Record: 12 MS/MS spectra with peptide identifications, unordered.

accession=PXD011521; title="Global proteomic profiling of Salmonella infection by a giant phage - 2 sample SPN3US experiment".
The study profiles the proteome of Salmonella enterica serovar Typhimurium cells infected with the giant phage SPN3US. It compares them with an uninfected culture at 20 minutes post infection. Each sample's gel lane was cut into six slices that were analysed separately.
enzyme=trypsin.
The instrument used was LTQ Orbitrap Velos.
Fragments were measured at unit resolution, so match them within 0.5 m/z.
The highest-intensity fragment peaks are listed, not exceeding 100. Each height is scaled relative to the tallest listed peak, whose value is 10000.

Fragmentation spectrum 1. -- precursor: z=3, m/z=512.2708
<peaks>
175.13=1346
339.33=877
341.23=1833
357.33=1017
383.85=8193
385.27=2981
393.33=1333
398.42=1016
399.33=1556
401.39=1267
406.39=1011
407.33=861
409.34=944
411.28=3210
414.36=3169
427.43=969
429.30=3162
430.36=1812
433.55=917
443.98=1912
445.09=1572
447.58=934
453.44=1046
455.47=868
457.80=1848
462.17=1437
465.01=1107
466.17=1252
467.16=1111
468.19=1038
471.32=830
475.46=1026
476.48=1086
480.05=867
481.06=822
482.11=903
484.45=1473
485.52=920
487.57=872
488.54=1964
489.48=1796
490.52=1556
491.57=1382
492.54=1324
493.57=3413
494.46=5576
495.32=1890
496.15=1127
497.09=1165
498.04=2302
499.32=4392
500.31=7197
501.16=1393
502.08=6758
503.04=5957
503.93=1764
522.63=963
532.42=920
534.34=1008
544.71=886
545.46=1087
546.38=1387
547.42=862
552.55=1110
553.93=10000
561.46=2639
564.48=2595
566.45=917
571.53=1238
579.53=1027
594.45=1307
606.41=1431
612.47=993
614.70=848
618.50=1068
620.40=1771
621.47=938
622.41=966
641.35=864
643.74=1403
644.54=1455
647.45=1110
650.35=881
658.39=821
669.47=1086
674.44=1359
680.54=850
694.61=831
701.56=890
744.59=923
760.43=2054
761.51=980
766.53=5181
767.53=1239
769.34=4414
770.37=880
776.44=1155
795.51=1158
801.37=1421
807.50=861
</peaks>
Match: EGIEPDQPGVVGPIK
Est. probability: 0.99
Formula: C68H111N17O23
Precursor neutral mass: 1533.791 Da
Stretches of unproven order: E1-I3, P5-D6, P13-K15
Peak identities: 357.33 y(3); 414.36 y(4); 612.47 y(6); 669.47 y(7); 766.53 y(8); 383.85 y(8)++; 553.93 y(11)++; 618.50 y(12)++; 429.30 b(4); 641.35 b(6); 769.34 b(7); 385.27 b(7)++; 561.46 b(11)++; 411.28 b(4)-H2O; 767.53 y(8) isotope; 770.37 b(7) isotope

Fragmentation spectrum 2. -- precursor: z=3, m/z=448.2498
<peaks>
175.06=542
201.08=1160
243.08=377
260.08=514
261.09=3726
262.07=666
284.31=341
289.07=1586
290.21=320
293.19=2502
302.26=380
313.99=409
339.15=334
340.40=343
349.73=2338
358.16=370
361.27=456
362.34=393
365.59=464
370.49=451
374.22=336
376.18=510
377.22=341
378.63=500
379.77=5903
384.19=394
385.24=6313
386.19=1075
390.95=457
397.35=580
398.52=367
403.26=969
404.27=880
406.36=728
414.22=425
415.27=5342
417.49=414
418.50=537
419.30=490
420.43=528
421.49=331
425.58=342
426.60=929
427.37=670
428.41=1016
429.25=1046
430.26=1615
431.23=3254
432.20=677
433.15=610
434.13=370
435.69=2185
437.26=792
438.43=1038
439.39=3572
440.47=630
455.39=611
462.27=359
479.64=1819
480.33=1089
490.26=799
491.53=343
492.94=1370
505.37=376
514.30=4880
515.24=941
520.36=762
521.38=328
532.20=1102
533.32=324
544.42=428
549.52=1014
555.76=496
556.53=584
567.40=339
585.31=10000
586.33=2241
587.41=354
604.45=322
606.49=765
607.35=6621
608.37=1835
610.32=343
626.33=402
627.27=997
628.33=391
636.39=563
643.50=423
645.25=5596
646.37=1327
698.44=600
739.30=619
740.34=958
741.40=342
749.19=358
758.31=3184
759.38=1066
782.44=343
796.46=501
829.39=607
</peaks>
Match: MTIGEIIAEPLR
Est. probability: 0.99
Formula: C59H103N15O18S
Precursor neutral mass: 1341.728 Da
Stretches of unproven order: M1-G4, P10-L11
Peak identities: 175.06 y(1); 385.24 y(3); 514.30 y(4); 585.31 y(5); 293.19 y(5)++; 698.44 y(6); 349.73 y(6)++; 403.26 b(4); 532.20 b(5); 645.25 b(6); 758.31 b(7); 379.77 b(7)++; 829.39 b(8); 415.27 b(8)++; 479.64 b(9)++; 627.27 b(6)-H2O; 740.34 b(7)-H2O; 386.19 y(3) isotope; 515.24 y(4) isotope; 533.32 b(5) isotope; 586.33 y(5) isotope; 628.33 b(6)-H2O isotope; 646.37 b(6) isotope; 741.40 b(7)-H2O isotope; 759.38 b(7) isotope

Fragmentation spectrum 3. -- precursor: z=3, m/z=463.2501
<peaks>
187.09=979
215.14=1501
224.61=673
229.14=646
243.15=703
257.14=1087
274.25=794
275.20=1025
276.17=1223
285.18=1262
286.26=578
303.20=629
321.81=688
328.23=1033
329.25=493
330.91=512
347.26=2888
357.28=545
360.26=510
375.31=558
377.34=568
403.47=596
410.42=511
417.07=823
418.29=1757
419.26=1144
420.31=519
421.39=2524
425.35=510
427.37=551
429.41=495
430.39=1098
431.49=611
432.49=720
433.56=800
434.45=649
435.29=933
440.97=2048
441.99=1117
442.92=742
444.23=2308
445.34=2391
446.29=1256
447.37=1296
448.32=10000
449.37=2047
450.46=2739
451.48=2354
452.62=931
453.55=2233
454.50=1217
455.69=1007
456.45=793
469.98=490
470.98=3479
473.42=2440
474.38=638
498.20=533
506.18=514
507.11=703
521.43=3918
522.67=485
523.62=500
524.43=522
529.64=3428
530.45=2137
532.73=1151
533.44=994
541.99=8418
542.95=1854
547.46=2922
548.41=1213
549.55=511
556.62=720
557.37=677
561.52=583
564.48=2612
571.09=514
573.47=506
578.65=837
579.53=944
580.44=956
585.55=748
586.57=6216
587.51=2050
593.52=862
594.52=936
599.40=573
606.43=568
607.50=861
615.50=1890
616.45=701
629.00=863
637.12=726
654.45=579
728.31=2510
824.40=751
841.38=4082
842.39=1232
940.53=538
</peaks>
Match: IENLEELVTATR
Est. probability: 0.99
Formula: C59H102N16O22
Precursor neutral mass: 1386.728 Da
Stretches of unproven order: I1-E2, L4-E5
Peak identities: 276.17 y(2); 347.26 y(3); 448.32 y(4); 547.46 y(5); 330.91 y(6)++; 573.47 y(10)++; 243.15 b(2); 357.28 b(3); 599.40 b(5); 728.31 b(6); 841.38 b(7); 421.39 b(7)++; 940.53 b(8); 470.98 b(8)++; 521.43 b(9)++; 607.50 b(11)++; 430.39 y(4)-H2O; 215.14 a(2); 449.37 y(4) isotope; 548.41 y(5) isotope; 842.39 b(7) isotope

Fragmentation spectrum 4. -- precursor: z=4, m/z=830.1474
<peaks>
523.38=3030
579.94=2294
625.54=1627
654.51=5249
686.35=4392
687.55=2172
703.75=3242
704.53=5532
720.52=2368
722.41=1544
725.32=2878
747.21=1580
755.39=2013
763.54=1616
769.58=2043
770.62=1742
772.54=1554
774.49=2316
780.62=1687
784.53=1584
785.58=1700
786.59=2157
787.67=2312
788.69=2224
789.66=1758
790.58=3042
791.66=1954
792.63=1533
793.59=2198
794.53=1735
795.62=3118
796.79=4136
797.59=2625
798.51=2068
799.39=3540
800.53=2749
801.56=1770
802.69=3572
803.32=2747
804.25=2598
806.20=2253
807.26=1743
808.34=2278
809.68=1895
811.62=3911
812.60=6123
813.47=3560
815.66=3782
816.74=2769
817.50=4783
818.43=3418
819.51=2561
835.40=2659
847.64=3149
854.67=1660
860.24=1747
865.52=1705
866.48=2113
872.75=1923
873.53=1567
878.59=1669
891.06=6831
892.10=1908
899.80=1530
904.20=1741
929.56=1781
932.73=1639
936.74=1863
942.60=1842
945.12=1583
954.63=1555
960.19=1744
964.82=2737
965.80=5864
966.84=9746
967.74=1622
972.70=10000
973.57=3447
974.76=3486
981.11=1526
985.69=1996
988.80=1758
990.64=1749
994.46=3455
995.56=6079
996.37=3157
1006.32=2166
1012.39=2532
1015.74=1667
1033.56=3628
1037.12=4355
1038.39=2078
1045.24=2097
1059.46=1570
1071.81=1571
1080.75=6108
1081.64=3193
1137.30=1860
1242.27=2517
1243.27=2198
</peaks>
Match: EAYEQTLPLLSEYSTWVGQHEGLYNAYR
Est. probability: 0.99
Formula: C151H217N37O48
Precursor neutral mass: 3316.560 Da
Stretches of unproven order: E1-T6, P8-L9, T15-V17, G18-G22, N25-R28
Peak identities: 523.38 y(4); 686.35 y(5); 799.39 y(6); 654.51 y(11)++; 847.64 y(14)++; 891.06 y(15)++; 972.70 y(16)++; 1037.12 y(17)++; 1080.75 y(18)++; 1137.30 y(19)++; 1242.27 y(21)++; 722.41 b(6); 835.40 b(7)

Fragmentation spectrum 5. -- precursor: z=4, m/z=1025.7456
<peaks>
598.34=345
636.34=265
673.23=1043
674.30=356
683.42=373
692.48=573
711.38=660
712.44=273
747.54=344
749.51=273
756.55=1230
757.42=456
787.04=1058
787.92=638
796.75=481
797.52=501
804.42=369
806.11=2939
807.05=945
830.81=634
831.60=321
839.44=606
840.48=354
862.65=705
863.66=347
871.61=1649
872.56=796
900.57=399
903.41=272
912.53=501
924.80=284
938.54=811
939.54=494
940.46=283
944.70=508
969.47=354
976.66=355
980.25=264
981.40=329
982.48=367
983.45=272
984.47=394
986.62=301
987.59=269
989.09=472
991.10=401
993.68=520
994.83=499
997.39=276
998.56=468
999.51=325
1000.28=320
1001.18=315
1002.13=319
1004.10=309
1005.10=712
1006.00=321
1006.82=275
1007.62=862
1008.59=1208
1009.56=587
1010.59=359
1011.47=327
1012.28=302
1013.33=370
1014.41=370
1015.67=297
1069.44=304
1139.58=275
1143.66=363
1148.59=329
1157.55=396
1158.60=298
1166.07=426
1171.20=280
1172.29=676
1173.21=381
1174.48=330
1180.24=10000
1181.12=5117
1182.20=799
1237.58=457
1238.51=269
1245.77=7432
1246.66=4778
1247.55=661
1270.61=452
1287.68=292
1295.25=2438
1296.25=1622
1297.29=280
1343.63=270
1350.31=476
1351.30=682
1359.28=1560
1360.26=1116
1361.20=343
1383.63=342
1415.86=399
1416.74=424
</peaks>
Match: TGDVDGKPAAGGMLLQVMPAQNAQAEDFDHLAM(ox)LTETIK
Est. probability: 0.90
Formula: C175H283N47O60S3
Precursor neutral mass: 4098.953 Da
Stretches of unproven order: T1-K7, P8-A10, G12-M13, P19-F28, D29-K39
Peak identities: 1287.68 y(11); 1180.24 y(21)++; 787.04 y(21)+++; 1245.77 y(22)++; 1295.25 y(23)++; 1359.28 y(24)++; 673.23 b(7); 912.53 b(10); 969.47 b(11); 1157.55 b(13); 1383.63 b(15); 756.55 b(16)++; 806.11 b(17)++; 871.61 b(18)++; 1008.59 b(12)-H2O; 674.30 b(7) isotope; 1009.56 b(12)-H2O isotope; 1158.60 b(13) isotope

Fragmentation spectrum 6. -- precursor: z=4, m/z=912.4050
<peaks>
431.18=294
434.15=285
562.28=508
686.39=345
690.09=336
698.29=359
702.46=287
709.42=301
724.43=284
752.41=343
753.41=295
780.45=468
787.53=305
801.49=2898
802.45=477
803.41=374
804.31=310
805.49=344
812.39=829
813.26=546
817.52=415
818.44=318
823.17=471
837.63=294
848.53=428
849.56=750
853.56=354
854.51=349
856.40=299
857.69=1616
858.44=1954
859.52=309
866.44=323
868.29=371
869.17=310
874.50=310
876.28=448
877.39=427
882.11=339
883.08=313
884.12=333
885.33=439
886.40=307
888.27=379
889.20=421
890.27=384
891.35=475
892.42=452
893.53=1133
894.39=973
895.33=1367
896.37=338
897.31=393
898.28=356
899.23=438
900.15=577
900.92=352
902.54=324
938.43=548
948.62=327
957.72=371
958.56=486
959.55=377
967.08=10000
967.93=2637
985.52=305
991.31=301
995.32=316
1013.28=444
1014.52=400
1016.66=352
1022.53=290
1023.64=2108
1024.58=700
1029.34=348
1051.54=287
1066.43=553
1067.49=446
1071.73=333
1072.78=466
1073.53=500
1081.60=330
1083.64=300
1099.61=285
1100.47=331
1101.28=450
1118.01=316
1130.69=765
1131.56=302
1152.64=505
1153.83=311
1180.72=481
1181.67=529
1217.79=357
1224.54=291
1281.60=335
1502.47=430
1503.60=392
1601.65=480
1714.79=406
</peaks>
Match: NYGVTYDVTSWTDVLPEFGGDTYGADNFMQQR
Est. probability: 0.99
Formula: C162H228N40O55S
Precursor neutral mass: 3645.591 Da
Stretches of unproven order: N1-V4, T5-Y6, D7-S10, W11-V14, P16-Y23, G24-A25, D26-F28, Q30-R32
Peak identities: 431.18 y(3); 562.28 y(4); 938.43 y(7); 1066.43 y(9); 967.08 y(17)++; 1023.64 y(18)++; 434.15 b(4); 698.29 b(6); 1100.47 b(10); 1601.65 b(14); 801.49 b(14)++; 1714.79 b(15); 895.33 b(8)-NH3; 896.37 b(8)-NH3 isotope; 1067.49 y(9) isotope

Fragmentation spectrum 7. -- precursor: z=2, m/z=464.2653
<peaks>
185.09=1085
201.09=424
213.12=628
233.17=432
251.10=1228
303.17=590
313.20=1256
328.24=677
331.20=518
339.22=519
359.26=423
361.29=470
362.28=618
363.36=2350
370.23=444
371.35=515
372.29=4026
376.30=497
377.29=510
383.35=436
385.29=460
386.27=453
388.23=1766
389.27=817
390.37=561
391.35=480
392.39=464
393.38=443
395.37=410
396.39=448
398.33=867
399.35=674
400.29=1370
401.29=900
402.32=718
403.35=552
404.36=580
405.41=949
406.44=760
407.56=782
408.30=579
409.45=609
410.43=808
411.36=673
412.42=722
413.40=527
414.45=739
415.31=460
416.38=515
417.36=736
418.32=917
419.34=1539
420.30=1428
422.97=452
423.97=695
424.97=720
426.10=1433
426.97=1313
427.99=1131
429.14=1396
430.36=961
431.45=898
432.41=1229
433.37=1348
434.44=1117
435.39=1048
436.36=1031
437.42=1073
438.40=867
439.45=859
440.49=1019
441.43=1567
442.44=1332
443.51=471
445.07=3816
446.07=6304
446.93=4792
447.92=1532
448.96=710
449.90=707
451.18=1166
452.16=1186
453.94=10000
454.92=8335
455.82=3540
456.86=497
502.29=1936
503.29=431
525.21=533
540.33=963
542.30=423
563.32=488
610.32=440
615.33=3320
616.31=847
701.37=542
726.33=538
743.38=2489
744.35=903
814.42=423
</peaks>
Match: LAQLNPGSK
Est. probability: 0.98
Formula: C40H70N12O13
Precursor neutral mass: 926.516 Da
Stretches of unproven order: P6-K9
Peak identities: 388.23 y(4); 502.29 y(5); 615.33 y(6); 743.38 y(7); 372.29 y(7)++; 814.42 y(8); 185.09 b(2); 313.20 b(3); 540.33 b(5); 370.23 y(4)-H2O; 726.33 y(7)-NH3; 408.30 b(4)-H2O; 503.29 y(5) isotope; 616.31 y(6) isotope; 744.35 y(7) isotope

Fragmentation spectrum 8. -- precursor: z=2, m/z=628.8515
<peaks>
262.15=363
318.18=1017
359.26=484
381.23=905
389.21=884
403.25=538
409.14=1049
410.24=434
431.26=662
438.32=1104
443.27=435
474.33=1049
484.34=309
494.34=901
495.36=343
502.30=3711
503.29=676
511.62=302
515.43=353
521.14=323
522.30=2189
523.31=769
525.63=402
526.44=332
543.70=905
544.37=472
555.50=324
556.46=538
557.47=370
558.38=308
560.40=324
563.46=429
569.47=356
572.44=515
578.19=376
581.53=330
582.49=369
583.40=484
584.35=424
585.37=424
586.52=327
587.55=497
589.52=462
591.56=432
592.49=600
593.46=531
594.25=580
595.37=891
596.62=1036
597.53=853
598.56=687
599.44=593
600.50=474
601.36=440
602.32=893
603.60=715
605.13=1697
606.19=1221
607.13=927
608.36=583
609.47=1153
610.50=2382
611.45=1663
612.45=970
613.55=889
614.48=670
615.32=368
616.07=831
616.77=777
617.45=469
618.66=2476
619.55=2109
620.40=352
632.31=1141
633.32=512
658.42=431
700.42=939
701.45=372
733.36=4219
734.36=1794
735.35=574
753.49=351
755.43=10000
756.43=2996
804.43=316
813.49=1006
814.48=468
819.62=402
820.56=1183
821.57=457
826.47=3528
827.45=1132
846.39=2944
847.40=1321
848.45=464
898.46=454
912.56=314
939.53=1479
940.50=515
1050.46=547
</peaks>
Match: IGM(ox)IAPEAVALR
Est. probability: 0.99
Formula: C55H97N15O16S
Precursor neutral mass: 1255.688 Da
Stretches of unproven order: I1-G2, E7-V9, A10-R12
Peak identities: 359.26 y(3); 658.42 y(6); 755.43 y(7); 826.47 y(8); 939.53 y(9); 543.70 y(10)++; 318.18 b(3); 431.26 b(4); 502.30 b(5); 898.46 b(9); 484.34 b(5)-H2O; 403.25 a(4); 474.33 a(5); 503.29 b(5) isotope; 756.43 y(7) isotope; 827.45 y(8) isotope; 940.50 y(9) isotope

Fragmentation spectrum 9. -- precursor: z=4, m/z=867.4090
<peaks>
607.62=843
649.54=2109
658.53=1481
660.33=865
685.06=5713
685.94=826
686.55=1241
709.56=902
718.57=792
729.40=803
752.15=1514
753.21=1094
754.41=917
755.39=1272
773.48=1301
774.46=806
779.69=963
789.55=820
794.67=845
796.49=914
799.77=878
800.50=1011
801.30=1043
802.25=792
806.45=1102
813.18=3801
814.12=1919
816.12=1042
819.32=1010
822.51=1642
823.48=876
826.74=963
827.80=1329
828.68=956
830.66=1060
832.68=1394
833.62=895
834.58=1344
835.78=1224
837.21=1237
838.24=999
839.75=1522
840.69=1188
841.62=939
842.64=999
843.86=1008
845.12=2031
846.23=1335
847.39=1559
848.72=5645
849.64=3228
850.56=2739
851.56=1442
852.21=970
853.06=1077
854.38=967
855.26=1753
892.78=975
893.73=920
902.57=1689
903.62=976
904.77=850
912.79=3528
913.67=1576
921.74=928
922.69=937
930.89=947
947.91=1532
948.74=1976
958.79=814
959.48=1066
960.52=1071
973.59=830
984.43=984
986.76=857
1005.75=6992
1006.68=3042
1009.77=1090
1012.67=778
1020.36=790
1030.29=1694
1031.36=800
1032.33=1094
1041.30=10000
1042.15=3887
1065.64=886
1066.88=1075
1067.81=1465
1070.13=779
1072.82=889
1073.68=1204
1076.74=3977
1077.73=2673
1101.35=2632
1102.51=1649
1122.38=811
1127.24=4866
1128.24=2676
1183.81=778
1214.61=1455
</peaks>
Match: YSYDMLGEAALTAADAQAYM(ox)VSYQQAIHAIGK
Est. probability: 0.99
Formula: C153H232N38O50S2
Precursor neutral mass: 3465.607 Da
Stretches of unproven order: Y1-A9, T12-A13, Q17-K32
Peak identities: 947.91 y(17)++; 1005.75 y(18)++; 1041.30 y(19)++; 1127.24 y(21)++; 1183.81 y(22)++; 1030.29 b(9); 1101.35 b(10); 822.51 b(16)++; 912.79 y(16)++ or b(18)-H2O++; 1076.74 y(20)++ or b(20)++; 1031.36 b(9) isotope; 1102.51 b(10) isotope

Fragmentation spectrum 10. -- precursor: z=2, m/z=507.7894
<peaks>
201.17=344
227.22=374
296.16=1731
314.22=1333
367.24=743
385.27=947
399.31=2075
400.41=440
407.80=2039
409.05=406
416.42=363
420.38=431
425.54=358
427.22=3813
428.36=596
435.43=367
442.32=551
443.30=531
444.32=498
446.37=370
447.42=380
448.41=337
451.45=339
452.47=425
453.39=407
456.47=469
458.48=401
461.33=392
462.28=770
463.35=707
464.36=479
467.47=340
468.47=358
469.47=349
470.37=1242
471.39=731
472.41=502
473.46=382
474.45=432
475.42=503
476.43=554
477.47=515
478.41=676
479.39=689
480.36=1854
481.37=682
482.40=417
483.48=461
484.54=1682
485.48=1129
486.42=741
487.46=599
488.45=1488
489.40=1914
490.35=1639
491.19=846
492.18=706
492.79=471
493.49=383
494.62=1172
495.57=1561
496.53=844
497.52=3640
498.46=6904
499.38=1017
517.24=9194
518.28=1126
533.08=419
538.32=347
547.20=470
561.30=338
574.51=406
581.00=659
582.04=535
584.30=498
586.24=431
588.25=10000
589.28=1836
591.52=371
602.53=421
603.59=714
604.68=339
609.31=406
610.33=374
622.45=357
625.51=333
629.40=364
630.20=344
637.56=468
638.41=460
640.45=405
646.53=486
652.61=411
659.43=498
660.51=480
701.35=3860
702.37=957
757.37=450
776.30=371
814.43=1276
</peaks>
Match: LSLIAPMNR
Est. probability: 0.99
Formula: C44H79N13O12S
Precursor neutral mass: 1013.564 Da
Stretches of unproven order: L1-S2, P6-R9
Peak identities: 517.24 y(4); 588.25 y(5); 701.35 y(6); 814.43 y(7); 407.80 y(7)++; 201.17 b(2); 314.22 b(3); 427.22 b(4); 296.16 b(3)-H2O; 480.36 b(5)-H2O; 428.36 b(4) isotope; 481.37 b(5)-H2O isotope; 518.28 y(4) isotope; 589.28 y(5) isotope; 702.37 y(6) isotope

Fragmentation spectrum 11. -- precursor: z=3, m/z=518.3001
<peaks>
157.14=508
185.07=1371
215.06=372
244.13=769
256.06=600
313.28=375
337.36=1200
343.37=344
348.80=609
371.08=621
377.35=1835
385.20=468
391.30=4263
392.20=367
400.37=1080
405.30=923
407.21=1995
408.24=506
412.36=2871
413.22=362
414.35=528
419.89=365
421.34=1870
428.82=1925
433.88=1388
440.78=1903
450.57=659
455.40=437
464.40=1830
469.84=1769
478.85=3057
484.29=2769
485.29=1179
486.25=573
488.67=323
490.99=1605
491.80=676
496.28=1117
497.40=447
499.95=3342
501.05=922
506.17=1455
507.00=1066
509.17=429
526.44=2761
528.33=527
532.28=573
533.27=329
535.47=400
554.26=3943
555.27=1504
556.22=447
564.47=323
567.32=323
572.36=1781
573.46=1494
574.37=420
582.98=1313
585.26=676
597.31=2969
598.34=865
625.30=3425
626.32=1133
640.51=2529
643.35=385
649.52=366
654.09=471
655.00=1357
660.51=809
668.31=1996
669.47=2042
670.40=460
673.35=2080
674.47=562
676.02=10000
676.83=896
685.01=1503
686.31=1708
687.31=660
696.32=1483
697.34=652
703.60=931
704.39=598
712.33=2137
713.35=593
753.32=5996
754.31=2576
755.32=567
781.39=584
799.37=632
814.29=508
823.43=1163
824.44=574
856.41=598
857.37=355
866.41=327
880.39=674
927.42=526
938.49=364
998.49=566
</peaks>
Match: ALADLIDPATGAVVVK
Est. probability: 0.99
Formula: C70H121N17O22
Precursor neutral mass: 1551.878 Da
Stretches of unproven order: A1-L2, G11-K16
Peak identities: 572.36 y(6); 673.35 y(7); 337.36 y(7)++; 421.34 y(9)++; 478.85 y(10)++; 535.47 y(11)++; 649.52 y(13)++; 685.01 y(14)++; 185.07 b(2); 256.06 b(3); 371.08 b(4); 484.29 b(5); 597.31 b(6); 712.33 b(7); 405.30 b(8)++; 880.39 b(9); 440.78 b(9)++; 554.26 y(6)-H2O; 823.43 y(9)-H2O; 412.36 y(9)-H2O++; 526.44 y(11)-H2O++; 582.98 y(12)-H2O++; 640.51 y(13)-H2O++; 676.02 y(14)-H2O++; 157.14 a(2); 485.29 b(5) isotope; 598.34 b(6) isotope; 674.47 y(7) isotope; 713.35 b(7) isotope

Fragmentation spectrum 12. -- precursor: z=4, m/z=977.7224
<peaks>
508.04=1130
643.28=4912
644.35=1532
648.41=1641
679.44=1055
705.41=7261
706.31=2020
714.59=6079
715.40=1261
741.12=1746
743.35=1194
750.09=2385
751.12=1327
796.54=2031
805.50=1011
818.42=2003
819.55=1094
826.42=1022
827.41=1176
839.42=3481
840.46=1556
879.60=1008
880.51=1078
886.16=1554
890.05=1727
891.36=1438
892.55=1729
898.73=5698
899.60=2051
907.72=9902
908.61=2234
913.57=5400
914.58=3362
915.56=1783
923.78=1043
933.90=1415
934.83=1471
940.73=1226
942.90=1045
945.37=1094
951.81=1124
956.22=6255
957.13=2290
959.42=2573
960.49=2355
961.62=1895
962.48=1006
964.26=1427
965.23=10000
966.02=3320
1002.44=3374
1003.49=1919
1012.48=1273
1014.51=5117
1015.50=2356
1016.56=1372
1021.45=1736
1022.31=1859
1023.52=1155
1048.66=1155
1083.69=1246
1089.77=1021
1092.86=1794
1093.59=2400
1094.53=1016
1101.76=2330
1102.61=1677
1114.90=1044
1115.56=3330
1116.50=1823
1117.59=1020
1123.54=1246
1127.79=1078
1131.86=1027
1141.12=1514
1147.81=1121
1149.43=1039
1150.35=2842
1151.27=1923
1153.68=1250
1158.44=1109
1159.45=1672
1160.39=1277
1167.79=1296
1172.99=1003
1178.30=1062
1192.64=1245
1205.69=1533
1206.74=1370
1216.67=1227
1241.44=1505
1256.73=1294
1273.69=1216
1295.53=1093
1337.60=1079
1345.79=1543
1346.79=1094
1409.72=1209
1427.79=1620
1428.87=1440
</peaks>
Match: (pyro)-QIVGDM(ox)PVYLTFDIDC(cam)LDPAFAPGTGTPVIGGLTSDR
Est. probability: 0.99
Formula: C174H267N41O57S2
Precursor neutral mass: 3906.860 Da
Stretches of unproven order: Q1-M6, P7-V8, L10-T11, F12-D15, P19-F21, P23-G24, T25-T27, P28-V29, G32-R37
Peak identities: 648.41 y(6); 705.41 y(7); 818.42 y(8); 1014.51 y(10); 1273.69 y(13); 1427.79 y(15); 714.59 y(15)++; 907.72 y(19)++; 965.23 y(20)++; 1021.45 y(21)++; 1101.76 y(22)++; 643.28 b(6); 839.42 b(8); 1002.44 b(9); 1216.67 b(11); 1205.69 b(21)++; 1409.72 y(15)-H2O; 1115.56 y(11) or b(10); 644.35 b(6) isotope; 706.31 y(7) isotope; 819.55 y(8) isotope; 840.46 b(8) isotope; 1003.49 b(9) isotope; 1015.50 y(10) isotope; 1428.87 y(15) isotope